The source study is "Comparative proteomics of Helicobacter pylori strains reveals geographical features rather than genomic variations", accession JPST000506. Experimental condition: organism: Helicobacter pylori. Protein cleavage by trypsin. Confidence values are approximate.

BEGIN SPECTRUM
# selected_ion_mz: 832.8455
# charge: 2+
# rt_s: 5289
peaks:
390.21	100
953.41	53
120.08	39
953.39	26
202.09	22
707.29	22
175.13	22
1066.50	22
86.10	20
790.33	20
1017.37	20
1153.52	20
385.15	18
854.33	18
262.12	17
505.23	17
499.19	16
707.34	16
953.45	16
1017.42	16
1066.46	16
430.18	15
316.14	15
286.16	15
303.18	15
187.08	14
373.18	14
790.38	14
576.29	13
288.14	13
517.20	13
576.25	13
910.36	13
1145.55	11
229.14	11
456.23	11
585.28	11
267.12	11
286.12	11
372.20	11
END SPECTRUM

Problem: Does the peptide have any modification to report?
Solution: Yes, this peptide carries oxidation on M8.

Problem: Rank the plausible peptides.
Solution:
1. EGFNSIYM(ox)MADSGAR - 0.90
2. EGFNSIYMM(ox)ADSGAR - 0.10
The peaks do not settle the modification site.

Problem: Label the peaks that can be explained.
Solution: 303.18 y3; 390.21 y4; 505.23 y5; 576.29 y6; 707.29 y7; 854.33 y8; 1017.42 y9; 286.16 y3-NH3; 372.20 y4-H2O; 373.18 y4-NH3; 953.41 y9-CH4SO; 1066.50 y10-CH4SO; 1153.52 y11-CH4SO; 316.14 b3-H2O; 430.18 b4-H2O; 517.20 b5-H2O

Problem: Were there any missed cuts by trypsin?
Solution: No missed sites.

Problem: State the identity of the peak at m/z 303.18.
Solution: m/z 303.18 is labelled y3, which refers to the last 3 residues (GAR), charge 1+.

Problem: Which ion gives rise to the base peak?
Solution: The peak at m/z 390.21 comes from y4, that is, the last 4 residues (SGAR), charge 1+.